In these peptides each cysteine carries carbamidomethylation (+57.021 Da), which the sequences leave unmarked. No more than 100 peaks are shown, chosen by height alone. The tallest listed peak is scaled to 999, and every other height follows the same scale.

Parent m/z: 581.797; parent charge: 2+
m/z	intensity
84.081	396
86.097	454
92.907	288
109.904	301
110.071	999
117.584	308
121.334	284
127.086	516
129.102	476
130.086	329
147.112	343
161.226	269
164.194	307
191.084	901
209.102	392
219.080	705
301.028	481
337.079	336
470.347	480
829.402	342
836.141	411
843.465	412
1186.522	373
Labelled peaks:
mz,ion
84.081,imm. K-NH3
86.097,imm. L/I
110.071,imm. H
129.102,y1-H2O
130.086,y1-NH3
147.112,y1
191.084,a2
209.102,internal-HA
219.080,b2
843.465,y7
Assignment: M(+15.99)ATEVFHALK
Estimated confidence: very likely
Formula: C52H83N13O15S
Monoisotopic mass: 1161.5852 Da
Intensity explained: 54%
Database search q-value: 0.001
Neutral mass: 1161.579 Da
Order not shown by the fragments: M1-A2, E4-L9

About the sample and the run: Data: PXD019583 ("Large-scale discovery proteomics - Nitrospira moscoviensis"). Origin (species): Nitrospira moscoviensis. The peptides come from proteins digested with trypsin. Acquisition instrument: Q Exactive.